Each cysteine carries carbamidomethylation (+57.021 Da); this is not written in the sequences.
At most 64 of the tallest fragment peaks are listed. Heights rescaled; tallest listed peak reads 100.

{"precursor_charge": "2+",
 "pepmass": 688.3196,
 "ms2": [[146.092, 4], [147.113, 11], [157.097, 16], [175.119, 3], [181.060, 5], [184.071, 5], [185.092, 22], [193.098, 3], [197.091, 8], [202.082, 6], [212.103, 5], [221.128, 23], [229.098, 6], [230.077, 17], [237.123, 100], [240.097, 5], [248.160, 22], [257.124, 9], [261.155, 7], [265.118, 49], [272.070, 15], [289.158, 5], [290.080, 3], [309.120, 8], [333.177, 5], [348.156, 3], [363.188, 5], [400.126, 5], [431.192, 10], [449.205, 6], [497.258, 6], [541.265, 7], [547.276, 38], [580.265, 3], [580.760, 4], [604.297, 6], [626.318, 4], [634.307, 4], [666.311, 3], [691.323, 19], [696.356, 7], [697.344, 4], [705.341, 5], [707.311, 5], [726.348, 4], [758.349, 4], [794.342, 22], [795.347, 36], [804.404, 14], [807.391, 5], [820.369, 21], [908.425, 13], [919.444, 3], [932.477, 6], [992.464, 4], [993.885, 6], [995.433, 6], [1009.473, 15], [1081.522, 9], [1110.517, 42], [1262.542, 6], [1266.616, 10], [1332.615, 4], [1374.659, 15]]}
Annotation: 147.11 [y1]; 333.18 [y3]; 634.31 [y6]; 705.34 [y7]; 820.37 [y8]; 919.44 [y9]; 1262.54 [y13]
Top candidate: IGGNDVDADSVADK, fairly confident
Mods: none | Elemental formula: C55H90N16O25 | Calculated monoisotopic mass: 1374.6263 Da | Explained intensity: 7% | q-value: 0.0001 | Protein: Pre-rRNA-processing protein TSR1 homolog (tag-151, Q19329) | Protein positions: 511-524 | Organism: Caenorhabditis elegans | Observed mass: 1374.625 Da | Order taken from the database: G2-D5, D9-V11, A12-D13

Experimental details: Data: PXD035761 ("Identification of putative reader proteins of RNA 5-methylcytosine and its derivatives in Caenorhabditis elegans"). The material is from Caenorhabditis elegans. Conditions of this sample: material: whole worm lysate, RNA bait pulldown; time: gravid adult; medium: NGM plates with E. coli HB101. For digestion, trypsin was used. Instrument: Q Exactive. Fragments with a clear isotope pattern were recalculated as singly charged ions.